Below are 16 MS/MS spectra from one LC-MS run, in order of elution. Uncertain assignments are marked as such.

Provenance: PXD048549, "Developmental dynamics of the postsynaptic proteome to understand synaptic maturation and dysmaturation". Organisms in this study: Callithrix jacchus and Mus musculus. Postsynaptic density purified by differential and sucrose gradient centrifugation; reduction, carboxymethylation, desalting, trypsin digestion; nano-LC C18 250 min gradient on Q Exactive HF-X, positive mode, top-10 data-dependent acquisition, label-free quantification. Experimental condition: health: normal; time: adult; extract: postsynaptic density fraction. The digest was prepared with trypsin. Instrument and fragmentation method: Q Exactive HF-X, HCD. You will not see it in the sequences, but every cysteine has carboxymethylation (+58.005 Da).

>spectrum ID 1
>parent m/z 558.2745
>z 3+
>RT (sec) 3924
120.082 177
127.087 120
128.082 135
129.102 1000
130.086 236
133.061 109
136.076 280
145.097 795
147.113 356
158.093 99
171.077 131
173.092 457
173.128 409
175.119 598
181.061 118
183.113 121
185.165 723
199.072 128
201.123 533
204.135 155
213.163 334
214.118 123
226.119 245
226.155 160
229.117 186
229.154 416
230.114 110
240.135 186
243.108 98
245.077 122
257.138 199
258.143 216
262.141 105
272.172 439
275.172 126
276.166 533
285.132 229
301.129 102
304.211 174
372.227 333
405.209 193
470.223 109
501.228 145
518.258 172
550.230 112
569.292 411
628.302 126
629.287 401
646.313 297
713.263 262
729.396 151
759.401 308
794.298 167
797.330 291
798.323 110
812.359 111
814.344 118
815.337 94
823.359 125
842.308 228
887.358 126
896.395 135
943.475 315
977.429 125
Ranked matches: {"ESEPKDEVLQQQDK": "good"}
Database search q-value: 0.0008
Assignments:
- y1-H2O, 129.102
- y1-NH3, 130.086
- y1, 147.113
- b2-H2O, 199.072
- y2, 262.141
- y4-NH3, 501.228
- y4, 518.258
- y5-H2O, 628.302
- y5-NH3, 629.287
- y5, 646.313
- y6, 759.401
- b7-H2O, 797.330
- b7-NH3, 798.323
- b7, 815.337
- b8-H2O, 896.395

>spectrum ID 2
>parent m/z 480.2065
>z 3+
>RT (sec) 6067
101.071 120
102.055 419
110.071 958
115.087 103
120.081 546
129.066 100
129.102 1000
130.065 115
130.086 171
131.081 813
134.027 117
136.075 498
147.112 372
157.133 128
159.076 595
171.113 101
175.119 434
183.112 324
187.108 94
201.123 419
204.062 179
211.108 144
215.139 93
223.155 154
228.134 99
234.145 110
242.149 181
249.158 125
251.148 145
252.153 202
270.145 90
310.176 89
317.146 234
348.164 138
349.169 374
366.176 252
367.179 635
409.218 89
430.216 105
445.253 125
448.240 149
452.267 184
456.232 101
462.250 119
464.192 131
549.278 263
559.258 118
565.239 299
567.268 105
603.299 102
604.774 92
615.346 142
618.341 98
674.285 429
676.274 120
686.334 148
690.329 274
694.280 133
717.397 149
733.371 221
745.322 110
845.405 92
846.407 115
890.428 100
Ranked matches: {"RSWEDAETQCR": "good"}
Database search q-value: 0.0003
Assignments:
- imm. Q, 101.071
- imm. E, 102.055
- y1, 175.119
- b3, 430.216
- y3, 464.192
- b4, 559.258
- y4, 565.239
- b5, 674.285
- y5-H2O, 676.274
- y5, 694.280
- b6, 745.322

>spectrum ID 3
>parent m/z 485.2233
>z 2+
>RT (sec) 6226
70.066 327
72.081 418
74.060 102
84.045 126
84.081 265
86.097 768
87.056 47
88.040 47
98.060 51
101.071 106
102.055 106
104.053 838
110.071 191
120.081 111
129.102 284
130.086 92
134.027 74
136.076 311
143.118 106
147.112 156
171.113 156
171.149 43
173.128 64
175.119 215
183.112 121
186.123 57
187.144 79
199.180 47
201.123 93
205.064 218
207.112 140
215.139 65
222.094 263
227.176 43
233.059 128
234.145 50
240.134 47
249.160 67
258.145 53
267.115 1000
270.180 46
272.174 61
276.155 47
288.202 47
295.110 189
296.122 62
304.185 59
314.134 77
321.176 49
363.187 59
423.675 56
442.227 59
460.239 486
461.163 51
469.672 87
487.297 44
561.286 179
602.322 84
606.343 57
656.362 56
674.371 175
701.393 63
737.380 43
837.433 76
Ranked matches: {"CAMTALSSK": "firm"}
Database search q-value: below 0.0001
Assignments:
- imm. T, 74.060
- imm. K-NH3, 84.081
- imm. L/I, 86.097
- imm. M, 104.053
- y1-H2O, 129.102
- y1-NH3, 130.086
- a1, 134.027
- y1, 147.112
- a2, 205.064
- b2, 233.059
- y2, 234.145
- y3, 321.176
- y6, 606.343
- y7, 737.380
Further peaks fit a co-eluting peptide: MYLTPSEK/2 at m/z 484.74, with y2 276.155, b2 295.110, y3 363.187, y4 460.239, y5 561.286, y6 674.371, y7 837.433

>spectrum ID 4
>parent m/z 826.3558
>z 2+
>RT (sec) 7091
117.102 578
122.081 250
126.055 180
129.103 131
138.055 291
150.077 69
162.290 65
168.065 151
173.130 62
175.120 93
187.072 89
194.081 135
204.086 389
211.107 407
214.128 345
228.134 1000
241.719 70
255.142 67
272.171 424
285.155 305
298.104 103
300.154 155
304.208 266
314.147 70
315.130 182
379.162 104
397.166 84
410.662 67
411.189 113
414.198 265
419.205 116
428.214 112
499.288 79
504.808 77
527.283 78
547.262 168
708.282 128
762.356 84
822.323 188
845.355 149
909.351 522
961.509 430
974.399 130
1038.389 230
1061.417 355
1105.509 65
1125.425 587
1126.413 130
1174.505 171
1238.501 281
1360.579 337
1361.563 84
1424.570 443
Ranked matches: {"VQGELSESNCGAM[Oxidation]PR": "firm"}
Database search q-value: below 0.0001
Assignments:
- y1, 175.120
- int GE, 187.072
- b2-NH3, 211.107
- b2, 228.134
- y2-NH3, 255.142
- y2, 272.171
- b3, 285.155
- int GEL, 300.154
- int QGE, 315.130
- b4-NH3, 397.166
- b4, 414.198
- y3, 419.205
- int QGEL, 428.214
- a5, 499.288
- b5, 527.283
- y5, 547.262
- y6, 708.282
- y7, 822.323
- y8-CH4SO, 845.355
- y8, 909.351
- y9-CH4SO, 974.399
- y9, 1038.389
- y10, 1125.425
- y11-CH4SO, 1174.505
- y11, 1238.501
- y13-CH4SO, 1360.579
- y13, 1424.570

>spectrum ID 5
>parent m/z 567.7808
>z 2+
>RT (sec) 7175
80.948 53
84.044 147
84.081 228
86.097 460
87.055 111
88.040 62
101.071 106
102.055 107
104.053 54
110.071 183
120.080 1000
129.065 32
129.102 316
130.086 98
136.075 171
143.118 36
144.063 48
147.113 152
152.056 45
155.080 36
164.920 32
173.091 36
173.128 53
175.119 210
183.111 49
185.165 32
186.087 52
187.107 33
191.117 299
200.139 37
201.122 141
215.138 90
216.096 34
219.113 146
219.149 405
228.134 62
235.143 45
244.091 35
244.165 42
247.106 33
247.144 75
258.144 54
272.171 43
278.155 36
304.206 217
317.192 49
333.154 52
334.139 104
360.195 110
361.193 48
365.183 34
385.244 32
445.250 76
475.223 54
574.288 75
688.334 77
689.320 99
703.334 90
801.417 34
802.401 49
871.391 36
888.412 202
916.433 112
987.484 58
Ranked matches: {"FVGQDIDGQR": "firm"}
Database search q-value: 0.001
Assignments:
- imm. Q-NH3, 84.044
- imm. L/I, 86.097
- imm. D, 88.040
- imm. Q, 101.071
- imm. F, 120.080
- y1, 175.119
- a2, 219.149
- b2, 247.144
- y3, 360.195
- y4, 475.223
- y6, 703.334
- y8-NH3, 871.391
- y8, 888.412
- y9, 987.484

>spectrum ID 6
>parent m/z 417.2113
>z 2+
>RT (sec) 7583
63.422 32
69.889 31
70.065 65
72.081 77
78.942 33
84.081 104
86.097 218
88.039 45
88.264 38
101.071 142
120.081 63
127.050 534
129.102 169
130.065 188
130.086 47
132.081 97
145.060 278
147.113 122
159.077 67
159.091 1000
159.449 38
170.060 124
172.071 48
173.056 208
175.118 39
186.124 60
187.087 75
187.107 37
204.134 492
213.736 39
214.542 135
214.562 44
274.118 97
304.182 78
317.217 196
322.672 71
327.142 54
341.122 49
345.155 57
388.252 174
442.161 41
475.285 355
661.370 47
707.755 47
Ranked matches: {"GDWSALGK": "firm"}
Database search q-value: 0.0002
Assignments:
- imm. K-NH3, 84.081
- imm. L/I, 86.097
- imm. D, 88.039
- y1-H2O, 129.102
- y1-NH3, 130.086
- a2, 145.060
- y1, 147.113
- int SA, 159.077
- imm. W, 159.091
- b2, 173.056
- y2-H2O, 186.124
- y2-NH3, 187.107
- y2, 204.134
- int WS, 274.118
- y3, 317.217
- y6-NH3^2, 322.672
- b3-H2O, 341.122
- int WSA, 345.155
- y4, 388.252
- y5, 475.285
- y6, 661.370

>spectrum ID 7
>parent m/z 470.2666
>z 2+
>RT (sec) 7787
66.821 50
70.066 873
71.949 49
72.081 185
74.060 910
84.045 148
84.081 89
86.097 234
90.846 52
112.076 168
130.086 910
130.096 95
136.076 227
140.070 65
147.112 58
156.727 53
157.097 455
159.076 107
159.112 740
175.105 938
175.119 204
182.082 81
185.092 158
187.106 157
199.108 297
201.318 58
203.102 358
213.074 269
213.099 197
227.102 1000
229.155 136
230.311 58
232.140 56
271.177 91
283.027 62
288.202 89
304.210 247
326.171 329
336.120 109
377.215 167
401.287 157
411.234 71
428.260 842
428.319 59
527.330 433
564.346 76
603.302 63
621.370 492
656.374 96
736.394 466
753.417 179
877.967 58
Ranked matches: {"SVPEVPVGR": "firm"}
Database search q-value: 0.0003
Assignments:
- imm. P, 70.066
- imm. V, 72.081
- imm. E-H2O, 84.045
- a2, 159.112
- y1, 175.119
- b2, 187.106
- y2, 232.140
- int VPE, 326.171
- y7^2, 377.215
- y4-NH3, 411.234
- y4, 428.260
- y5, 527.330
- y6, 656.374
- y7-NH3, 736.394
- y7, 753.417

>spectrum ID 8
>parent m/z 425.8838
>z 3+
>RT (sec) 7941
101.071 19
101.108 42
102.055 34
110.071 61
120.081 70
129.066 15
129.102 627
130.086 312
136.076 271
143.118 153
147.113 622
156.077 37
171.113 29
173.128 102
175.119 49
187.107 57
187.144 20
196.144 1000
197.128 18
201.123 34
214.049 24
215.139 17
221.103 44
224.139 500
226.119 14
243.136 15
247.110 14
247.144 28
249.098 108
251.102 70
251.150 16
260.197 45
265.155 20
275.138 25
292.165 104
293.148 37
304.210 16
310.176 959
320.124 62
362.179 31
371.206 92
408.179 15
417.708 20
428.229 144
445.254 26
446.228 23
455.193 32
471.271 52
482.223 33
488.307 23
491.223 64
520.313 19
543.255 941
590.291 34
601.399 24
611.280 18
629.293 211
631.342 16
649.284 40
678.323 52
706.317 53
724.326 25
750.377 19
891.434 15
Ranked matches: {"GLDVNKCEIAR": "tentative"}
Assignments:
- imm. K, 101.108
- imm. E, 102.055
- a2, 143.118
- b2, 171.113
- y1, 175.119
- y7^2, 446.228
- b5-NH3, 482.223
- y7, 891.434

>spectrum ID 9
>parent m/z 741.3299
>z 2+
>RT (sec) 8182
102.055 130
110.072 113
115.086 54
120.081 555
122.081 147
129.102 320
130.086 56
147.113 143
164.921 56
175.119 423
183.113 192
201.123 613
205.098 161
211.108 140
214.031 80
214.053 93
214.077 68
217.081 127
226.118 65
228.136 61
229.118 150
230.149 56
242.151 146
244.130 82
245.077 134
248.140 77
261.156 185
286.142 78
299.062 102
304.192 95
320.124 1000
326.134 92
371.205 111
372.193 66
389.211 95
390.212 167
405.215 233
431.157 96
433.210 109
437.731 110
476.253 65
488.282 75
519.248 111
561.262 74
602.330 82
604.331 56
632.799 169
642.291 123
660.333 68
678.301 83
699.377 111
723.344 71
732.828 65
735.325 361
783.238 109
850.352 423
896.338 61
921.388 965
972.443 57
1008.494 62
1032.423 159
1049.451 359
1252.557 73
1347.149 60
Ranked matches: {"FGDLQADSEESQR": "firm"}
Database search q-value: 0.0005
Assignments:
- imm. E, 102.055
- imm. F, 120.081
- y1, 175.119
- int DL-CO, 201.123
- b2, 205.098
- int SE, 217.081
- int DL, 229.118
- int LQ, 242.151
- int GDL, 286.142
- b3, 320.124
- y3-H2O, 372.193
- y3, 390.212
- a4, 405.215
- b4, 433.210
- y4, 519.248
- b5, 561.262
- precursor-NH3^2, 732.828
- y6, 735.325
- y7, 850.352
- y8, 921.388
- y9-NH3, 1032.423
- y9, 1049.451

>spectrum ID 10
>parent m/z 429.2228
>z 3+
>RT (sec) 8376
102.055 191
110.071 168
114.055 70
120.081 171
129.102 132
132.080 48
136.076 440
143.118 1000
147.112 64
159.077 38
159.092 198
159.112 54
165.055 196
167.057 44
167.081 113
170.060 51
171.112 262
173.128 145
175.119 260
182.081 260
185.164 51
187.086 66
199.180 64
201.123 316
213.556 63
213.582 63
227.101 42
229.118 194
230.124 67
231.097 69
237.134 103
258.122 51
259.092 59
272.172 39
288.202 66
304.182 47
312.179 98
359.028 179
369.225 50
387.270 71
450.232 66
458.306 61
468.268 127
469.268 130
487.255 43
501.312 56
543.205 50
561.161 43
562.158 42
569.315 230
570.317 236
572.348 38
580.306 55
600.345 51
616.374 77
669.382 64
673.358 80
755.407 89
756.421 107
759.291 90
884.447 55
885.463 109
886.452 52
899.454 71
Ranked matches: {"LSWPESEGKPR": "firm"}
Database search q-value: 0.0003
Assignments:
- imm. E, 102.055
- imm. W, 159.092
- a2, 173.128
- y1, 175.119
- b2, 201.123
- y2, 272.172
- y8^2, 450.232
- y6, 673.358
- y8, 899.454

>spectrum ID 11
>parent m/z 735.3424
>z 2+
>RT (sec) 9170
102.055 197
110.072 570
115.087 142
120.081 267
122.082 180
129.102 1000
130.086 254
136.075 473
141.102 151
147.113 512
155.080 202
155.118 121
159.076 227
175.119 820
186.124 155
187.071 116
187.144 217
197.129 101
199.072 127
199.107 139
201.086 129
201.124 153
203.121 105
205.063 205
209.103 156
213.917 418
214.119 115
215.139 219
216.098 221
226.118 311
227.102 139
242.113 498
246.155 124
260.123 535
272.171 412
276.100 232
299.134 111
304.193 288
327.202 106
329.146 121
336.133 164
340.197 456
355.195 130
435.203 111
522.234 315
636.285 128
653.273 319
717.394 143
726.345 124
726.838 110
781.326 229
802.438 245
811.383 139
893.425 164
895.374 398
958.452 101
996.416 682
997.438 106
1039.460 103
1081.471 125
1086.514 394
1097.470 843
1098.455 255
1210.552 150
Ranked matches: {"TGTLTTNQMSVCR": "firm"}
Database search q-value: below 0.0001
Assignments:
- b2, 159.076
- y1, 175.119
- b3-H2O, 242.113
- b3, 260.123
- y2, 336.133
- b4-H2O, 355.195
- y3, 435.203
- y4, 522.234
- y5, 653.273
- y6, 781.326
- y7, 895.374
- y8, 996.416
- y9, 1097.470
- y10, 1210.552

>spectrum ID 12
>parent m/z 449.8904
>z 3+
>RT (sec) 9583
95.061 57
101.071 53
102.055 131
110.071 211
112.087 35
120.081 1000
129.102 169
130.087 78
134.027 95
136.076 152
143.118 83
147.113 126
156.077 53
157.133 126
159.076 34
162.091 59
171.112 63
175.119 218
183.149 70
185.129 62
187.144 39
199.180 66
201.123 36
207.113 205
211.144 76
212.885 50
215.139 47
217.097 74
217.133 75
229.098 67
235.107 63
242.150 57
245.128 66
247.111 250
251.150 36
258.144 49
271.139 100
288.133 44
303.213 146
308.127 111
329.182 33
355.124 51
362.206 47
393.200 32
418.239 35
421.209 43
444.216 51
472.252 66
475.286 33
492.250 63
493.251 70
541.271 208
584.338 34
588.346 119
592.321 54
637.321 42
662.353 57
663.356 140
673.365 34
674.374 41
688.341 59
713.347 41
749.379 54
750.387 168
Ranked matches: {"CLEENLGIDKR": "good"}
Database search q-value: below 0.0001
Assignments:
- imm. E, 102.055
- imm. R-NH3, 112.087
- a1, 134.027
- y1, 175.119
- a2, 247.111
- y2, 303.213
- y3, 418.239
- precursor-NH3^3, 444.216
- y5, 588.346

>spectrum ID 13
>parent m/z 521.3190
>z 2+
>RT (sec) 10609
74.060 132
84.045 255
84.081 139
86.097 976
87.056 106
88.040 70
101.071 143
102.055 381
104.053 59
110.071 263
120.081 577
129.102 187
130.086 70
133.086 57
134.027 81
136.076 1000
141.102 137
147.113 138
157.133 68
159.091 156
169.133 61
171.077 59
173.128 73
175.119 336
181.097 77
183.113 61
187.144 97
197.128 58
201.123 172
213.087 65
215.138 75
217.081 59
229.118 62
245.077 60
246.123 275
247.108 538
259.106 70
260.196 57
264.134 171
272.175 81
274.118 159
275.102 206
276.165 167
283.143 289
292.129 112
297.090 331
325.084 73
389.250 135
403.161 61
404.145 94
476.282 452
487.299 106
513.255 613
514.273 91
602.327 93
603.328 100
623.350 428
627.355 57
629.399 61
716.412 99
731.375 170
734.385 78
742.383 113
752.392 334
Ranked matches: {"EVAIVVLGNK": "good"}
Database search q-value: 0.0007
Assignments:
- imm. E-H2O, 84.045
- imm. K-NH3, 84.081
- imm. L/I, 86.097
- imm. N, 87.056
- a1, 102.055
- y1-H2O, 129.102
- y1-NH3, 130.086
- y1, 147.113
- a2, 201.123
- b2, 229.118
- y6, 629.399

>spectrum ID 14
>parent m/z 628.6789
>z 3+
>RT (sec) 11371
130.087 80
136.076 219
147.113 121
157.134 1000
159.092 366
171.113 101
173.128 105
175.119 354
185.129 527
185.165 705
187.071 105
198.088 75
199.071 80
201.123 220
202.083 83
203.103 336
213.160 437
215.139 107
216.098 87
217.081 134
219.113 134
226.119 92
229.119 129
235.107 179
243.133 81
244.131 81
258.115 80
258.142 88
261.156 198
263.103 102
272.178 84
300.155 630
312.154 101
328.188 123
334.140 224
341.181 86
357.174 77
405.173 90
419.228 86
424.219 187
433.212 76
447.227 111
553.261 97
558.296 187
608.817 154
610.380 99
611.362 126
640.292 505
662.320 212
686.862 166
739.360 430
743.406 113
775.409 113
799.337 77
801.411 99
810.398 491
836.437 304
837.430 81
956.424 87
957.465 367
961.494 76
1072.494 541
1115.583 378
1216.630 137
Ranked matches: {"VLADLGVTPDKITNSGQR": "firm"}
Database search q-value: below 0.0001
Assignments:
- y1, 175.119
- a2, 185.165
- b2, 213.160
- int PDK, 341.181
- y4, 447.227
- y10^2, 558.296
- y11^2, 608.817
- y6, 662.320
- y13^2, 686.862
- y14^2, 743.406
- y7, 775.409
- y16^2, 836.437
- y10, 1115.583
- y11, 1216.630
Further peaks fit a co-eluting peptide: ALDFAVSEYNK/2 at m/z 628.81, with y1 147.113, b2 185.129, y2 261.156, b3 300.155, y3 424.219, y4 553.261, y5 640.292, y6 739.360, y7 810.398, y8 957.465, y9 1072.494

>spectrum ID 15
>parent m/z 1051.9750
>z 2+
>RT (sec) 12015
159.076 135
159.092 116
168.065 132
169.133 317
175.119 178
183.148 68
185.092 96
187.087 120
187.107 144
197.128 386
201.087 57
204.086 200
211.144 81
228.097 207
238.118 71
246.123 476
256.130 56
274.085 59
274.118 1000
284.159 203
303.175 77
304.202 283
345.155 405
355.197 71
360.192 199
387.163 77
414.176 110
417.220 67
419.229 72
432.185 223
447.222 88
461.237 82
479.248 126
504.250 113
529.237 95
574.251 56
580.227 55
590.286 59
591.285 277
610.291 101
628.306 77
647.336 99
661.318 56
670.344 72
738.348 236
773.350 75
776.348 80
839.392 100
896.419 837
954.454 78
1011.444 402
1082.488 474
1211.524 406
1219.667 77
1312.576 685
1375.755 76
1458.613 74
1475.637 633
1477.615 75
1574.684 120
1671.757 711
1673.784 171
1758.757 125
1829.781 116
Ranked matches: {"SWASPVYTEADGTFSSNQR": "firm"}
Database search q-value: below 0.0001
Assignments:
- int AS, 159.076
- imm. W, 159.092
- int PV-CO, 169.133
- y1, 175.119
- int SP, 185.092
- int PV, 197.128
- int EA, 201.087
- int ASP-H2O, 238.118
- a2, 246.123
- int ASP, 256.130
- b2, 274.118
- int SPV, 284.159
- y2, 303.175
- b3, 345.155
- int ASPV, 355.197
- int PVY, 360.192
- b4-H2O, 414.176
- y3, 417.220
- b4, 432.185
- int SPVY, 447.222
- int PVYT, 461.237
- y4, 504.250
- b5, 529.237
- y5-NH3, 574.251
- y5, 591.285
- b6-H2O, 610.291
- b6, 628.306
- int PVYTEA, 661.318
- y6, 738.348
- b7-H2O, 773.350
- y7, 839.392
- y8, 896.419
- y9, 1011.444
- y10, 1082.488
- y11, 1211.524
- y12, 1312.576
- y13-NH3, 1458.613
- y13, 1475.637
- y14, 1574.684
- y15, 1671.757

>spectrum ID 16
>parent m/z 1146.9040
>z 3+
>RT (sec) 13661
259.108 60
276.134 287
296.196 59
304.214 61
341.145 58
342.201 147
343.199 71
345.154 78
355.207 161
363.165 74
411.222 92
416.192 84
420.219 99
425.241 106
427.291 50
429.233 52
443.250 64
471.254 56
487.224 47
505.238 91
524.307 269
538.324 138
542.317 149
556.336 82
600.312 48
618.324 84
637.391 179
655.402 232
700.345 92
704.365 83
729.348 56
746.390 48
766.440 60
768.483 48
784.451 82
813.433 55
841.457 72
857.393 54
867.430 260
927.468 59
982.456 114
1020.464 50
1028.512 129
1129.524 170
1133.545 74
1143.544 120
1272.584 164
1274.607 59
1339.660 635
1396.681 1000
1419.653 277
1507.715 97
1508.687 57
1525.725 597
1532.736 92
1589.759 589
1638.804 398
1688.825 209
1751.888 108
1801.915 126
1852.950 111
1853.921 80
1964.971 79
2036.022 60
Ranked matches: {"FQSAAIGALQEASEAYLVGLFEDTNLCAIHAK": "firm"}
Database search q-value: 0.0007
Assignments:
- b2-NH3, 259.108
- b2, 276.134
- int SAAI, 343.199
- b3-H2O, 345.154
- y3, 355.207
- b3, 363.165
- b4-H2O, 416.192
- b5-H2O, 487.224
- b5, 505.238
- b6-H2O, 600.312
- b6, 618.324
- y6, 700.345
- b8-NH3, 729.348
- y7, 813.433
- b9-H2O, 841.457
- y8, 927.468
- y9, 1028.512
- y10, 1143.544
- y11, 1272.584
- y12, 1419.653
- y13, 1532.736
- y14, 1589.759
- y15, 1688.825
- y16, 1801.915
- y17, 1964.971
- y18, 2036.022